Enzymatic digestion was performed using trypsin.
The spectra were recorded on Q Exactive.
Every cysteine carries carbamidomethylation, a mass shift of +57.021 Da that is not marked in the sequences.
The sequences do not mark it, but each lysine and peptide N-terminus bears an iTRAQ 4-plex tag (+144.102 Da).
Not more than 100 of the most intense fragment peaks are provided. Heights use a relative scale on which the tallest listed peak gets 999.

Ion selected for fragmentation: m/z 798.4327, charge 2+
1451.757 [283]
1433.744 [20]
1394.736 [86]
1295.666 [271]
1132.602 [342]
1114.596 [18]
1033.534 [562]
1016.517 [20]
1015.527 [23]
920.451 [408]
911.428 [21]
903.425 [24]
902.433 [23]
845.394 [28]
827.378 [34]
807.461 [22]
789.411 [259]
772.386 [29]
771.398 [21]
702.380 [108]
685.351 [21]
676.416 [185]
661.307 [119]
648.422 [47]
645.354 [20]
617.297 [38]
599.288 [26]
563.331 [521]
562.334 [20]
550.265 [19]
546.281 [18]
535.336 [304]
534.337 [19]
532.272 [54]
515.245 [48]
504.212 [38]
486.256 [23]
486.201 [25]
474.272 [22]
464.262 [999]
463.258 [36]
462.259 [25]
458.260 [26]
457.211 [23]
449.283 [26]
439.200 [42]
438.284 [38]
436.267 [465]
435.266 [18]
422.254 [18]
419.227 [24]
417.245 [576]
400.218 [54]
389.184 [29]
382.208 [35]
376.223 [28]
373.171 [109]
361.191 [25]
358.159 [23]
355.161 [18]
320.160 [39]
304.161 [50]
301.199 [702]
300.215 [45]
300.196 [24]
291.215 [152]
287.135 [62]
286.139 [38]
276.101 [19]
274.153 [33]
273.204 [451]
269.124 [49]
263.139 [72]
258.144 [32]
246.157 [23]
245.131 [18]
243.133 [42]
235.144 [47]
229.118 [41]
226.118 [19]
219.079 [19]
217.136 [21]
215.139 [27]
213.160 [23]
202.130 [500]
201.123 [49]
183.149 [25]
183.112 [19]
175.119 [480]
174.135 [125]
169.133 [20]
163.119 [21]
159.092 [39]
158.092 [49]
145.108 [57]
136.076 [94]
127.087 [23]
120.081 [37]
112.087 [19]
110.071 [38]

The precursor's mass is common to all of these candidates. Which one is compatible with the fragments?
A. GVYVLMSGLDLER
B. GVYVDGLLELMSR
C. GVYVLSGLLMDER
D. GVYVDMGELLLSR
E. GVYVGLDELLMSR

Option A. Matched b and y ions: 18 for A, 9 for B, 12 for C, 9 for D and 9 for E.

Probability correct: 0.99
Labelled peaks: 175.119 y1, 304.161 y2, 417.245 y3, 532.272 y4, 645.354 y5, 702.380 y6, 789.411 y7, 920.451 y8, 1033.534 y9, 1132.602 y10, 1295.666 y11, 1394.736 y12, 202.130 b1, 301.199 b2, 464.262 b3, 563.331 b4, 676.416 b5, 807.461 b6, 158.092 y1-NH3, 287.135 y2-NH3, 400.218 y3-NH3, 515.245 y4-NH3, 685.351 y6-NH3, 771.398 y7-H2O, 772.386 y7-NH3, 902.433 y8-H2O, 903.425 y8-NH3, 1015.527 y9-H2O, 1016.517 y9-NH3, 1114.596 y10-H2O, 174.135 a1, 273.204 a2, 436.267 a3, 535.336 a4, 648.422 a5, 201.123 internal LD-CO, 213.160 internal VL, 215.139 internal LE-CO, 217.136 internal LM-CO, 219.079 internal MS, 229.118 internal LD, 235.144 internal VY-CO, 243.133 internal LE, 245.131 internal LM, 258.144 internal SGL, 263.139 internal VY, 276.101 internal MSG, 286.139 internal GLD, 358.159 internal DLE, 373.171 internal SGLD, 376.223 internal YVL, 389.184 internal LMSG, 112.087 immonium R-NH3, 136.076 immonium Y, 145.108 tag ion